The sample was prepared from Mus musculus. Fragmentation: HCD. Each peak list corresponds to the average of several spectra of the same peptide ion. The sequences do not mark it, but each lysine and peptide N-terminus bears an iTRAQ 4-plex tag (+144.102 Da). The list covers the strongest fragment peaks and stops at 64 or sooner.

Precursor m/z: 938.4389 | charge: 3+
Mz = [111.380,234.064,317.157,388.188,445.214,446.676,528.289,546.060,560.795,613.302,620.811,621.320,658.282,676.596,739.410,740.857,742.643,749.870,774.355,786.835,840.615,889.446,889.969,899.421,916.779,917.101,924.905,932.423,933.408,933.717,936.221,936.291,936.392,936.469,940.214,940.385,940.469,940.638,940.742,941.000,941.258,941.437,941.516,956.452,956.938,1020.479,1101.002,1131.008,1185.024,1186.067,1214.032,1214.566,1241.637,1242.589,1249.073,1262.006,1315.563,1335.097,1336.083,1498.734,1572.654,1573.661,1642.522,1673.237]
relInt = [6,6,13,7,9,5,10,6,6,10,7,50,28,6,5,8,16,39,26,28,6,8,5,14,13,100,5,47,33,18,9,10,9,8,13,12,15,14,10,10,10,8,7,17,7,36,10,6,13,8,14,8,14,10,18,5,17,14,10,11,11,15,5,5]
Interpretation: YGS(+79.97)Y(+79.97)NKDRAYMPY(+79.97)IKK (0.10) / Y(+79.97)GS(+79.97)Y(+79.97)NKDRAYMPYIKK (0.10) / Y(+79.97)GS(+79.97)YNKDRAYMPY(+79.97)IKK (0.05) / YGS(+79.97)Y(+79.97)NKDRAY(+79.97)MPYIKK (0.05)
Annotated peaks (top candidate): 932.423 is precursor-H2O+++ | 1262.006 is b15++